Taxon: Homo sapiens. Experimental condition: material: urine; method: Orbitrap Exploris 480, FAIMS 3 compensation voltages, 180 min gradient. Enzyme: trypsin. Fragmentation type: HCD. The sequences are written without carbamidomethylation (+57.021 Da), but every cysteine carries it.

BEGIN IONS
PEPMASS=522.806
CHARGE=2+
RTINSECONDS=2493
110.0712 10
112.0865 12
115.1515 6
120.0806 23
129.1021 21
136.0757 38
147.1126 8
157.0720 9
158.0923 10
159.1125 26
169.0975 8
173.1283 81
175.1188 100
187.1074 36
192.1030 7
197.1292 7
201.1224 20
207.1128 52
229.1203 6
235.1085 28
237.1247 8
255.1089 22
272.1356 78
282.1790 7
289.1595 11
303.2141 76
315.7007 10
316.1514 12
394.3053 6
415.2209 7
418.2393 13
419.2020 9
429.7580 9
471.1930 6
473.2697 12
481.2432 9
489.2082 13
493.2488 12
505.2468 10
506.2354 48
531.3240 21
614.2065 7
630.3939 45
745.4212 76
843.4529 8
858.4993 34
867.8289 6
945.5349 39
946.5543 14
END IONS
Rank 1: VSLDVLDKR, very high
Chemical formula: C45H81N13O15; Intensity explained: 58%; Cleavages seen: 8 of 8; Protein match: Pro-epidermal growth factor (EGF, P01133); Species: Homo sapiens; Cleavage: one end was not made by the enzyme; Order not fixed by the main ion series: none
Explained peaks: immonium R-NH3 (112.0865), y_1-NH3 (158.0923), a_2 (159.1125), b_2-H2O (169.0975), internal-SL-CO (173.1283), y_1 (175.1188), b_2 (187.1074), internal-SL (201.1224), internal-LD (229.1203), b_3-H2O (282.1790), y_2 (303.2141), y_5^2 (315.7007), internal-SLD (316.1514), b_4 (415.2209), y_3 (418.2393), y_7^2 (429.7580), y_8^2 (473.2697), y_4 (531.3240), y_5 (630.3939), y_6 (745.4212), y_7 (858.4993), y_8 (945.5349)